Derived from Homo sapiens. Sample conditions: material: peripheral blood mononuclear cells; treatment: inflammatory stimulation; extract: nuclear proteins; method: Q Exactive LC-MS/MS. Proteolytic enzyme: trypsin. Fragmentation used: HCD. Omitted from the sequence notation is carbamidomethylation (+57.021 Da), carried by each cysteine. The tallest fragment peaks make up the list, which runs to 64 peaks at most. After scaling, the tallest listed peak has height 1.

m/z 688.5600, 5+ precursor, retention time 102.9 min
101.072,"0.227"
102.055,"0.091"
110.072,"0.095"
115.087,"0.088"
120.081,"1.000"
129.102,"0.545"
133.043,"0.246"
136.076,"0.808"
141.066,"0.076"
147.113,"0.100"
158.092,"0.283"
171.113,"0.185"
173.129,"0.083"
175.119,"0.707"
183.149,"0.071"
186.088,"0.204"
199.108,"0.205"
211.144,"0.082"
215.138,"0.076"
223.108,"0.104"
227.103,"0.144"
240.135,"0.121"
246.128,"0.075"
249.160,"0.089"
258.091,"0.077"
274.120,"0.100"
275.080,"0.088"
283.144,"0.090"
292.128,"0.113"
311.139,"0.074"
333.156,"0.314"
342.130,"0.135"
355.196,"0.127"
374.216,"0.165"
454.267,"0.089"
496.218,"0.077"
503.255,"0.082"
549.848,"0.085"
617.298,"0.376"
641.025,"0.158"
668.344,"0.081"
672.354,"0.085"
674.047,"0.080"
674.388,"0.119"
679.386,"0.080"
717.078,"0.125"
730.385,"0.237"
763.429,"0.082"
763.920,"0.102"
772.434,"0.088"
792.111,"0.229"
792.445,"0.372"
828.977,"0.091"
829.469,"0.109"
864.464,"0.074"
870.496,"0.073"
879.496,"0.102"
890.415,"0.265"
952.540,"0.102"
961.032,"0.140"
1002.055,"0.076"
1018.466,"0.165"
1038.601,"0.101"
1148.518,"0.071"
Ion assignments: [(175.12, "y1 +R"), (549.85, "y10++"), (679.39, "y13++ +SGD"), (772.43, "y15++ +SV"), (828.98, "y16++ +L"), (879.50, "y17++ +T"), (961.03, "y18++ +Y"), (641.03, "y18+++"), (674.05, "y19+++ +V"), (792.11, "y22+++ +PEK"), (199.11, "b2 +TP"), (158.09, "y1-NH3"), (763.43, "y15-H2O++"), (763.92, "y15-NH3++"), (870.50, "y17-H2O++"), (1002.06, "y19-NH3++"), (171.11, "a2"), (186.09, "int NA"), (215.14, "int TL"), (227.10, "int PE"), (258.09, "int PC"), (275.08, "int CN"), (355.20, "int PEK"), (454.27, "int PEKV"), (101.07, "immonium Q"), (102.06, "immonium E"), (120.08, "immonium F"), (133.04, "immonium C(cam)"), (136.08, "immonium Y"), (792.45, "y22+++ M+1")]
Top hit: TPCNAGTFSQPEKVYTLSVSGDRLIVGTAGRR picked at isotope +1
Estimated confidence: strong, 90%
Mods: only the fixed ones
Share of listed intensity explained: 58%
Species: Homo sapiens
Observed mass: 3437.764 Da (M+1 peak)
Order not shown by the fragments: T1-P2, C3-Q10, P11-K13, S18-V19, S20-D22, R23-R31